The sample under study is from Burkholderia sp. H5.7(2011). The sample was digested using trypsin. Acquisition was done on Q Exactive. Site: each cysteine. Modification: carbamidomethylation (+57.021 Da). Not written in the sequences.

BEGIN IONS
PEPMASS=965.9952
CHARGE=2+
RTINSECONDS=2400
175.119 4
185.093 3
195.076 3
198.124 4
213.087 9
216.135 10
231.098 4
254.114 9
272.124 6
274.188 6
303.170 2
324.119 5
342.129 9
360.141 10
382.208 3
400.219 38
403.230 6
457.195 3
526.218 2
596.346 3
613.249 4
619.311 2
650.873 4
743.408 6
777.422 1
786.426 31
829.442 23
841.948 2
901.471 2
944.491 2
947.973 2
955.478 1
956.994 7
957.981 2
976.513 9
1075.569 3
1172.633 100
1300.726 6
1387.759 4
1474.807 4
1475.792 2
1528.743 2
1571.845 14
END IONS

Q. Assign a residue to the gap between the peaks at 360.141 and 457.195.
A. The spacing comes out at 97.054. That corresponds to proline (P), residue mass 97.053.

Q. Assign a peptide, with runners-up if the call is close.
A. [Acetyl]-STEPSSKPVFPITDEVR (prob. 0.99)

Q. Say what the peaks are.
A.
m/z 175.119: y1+
m/z 185.093: int PS
m/z 198.124: int SK-H2O
m/z 213.087: b2-H2O+
m/z 216.135: int SK
m/z 231.098: b2+
m/z 254.114: int PSS-H2O
m/z 272.124: int PSS
m/z 274.188: y2+
m/z 342.129: b3-H2O+
m/z 360.141: b3+
m/z 400.219: int PSSK
m/z 403.230: y3+
m/z 457.195: b4+
m/z 526.218: b5-H2O+
m/z 613.249: b6-H2O+
m/z 619.311: y5+
m/z 650.873: y11++
m/z 777.422: y14-H2O++
m/z 786.426: y14++
m/z 829.442: y7+
m/z 841.948: y15-H2O++
m/z 901.471: y16++
m/z 955.478: b9+
m/z 956.994: precursor-H2O++
m/z 976.513: y8+
m/z 1172.633: y10+
m/z 1300.726: y11+
m/z 1387.759: y12+
m/z 1528.743: b14+
m/z 1571.845: y14+

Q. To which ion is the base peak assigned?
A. The peak at m/z 1172.633 belongs to y10+, i.e. the last 10 residues (PVFPITDEVR), charge 1+.

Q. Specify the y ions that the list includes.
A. y1, y2, y3, y5, y7, y8, y10, y11, y12, y14 and y16.

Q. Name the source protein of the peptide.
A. Tyrosine--tRNA ligase (tyrS, A0AA88Z4A7, Burkholderia cepacia), residues 2 to 18; number of other genes with the same peptide: 1.

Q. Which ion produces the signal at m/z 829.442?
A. That peak, m/z 829.442, is y7+: the last 7 residues (PITDEVR), charge 1+.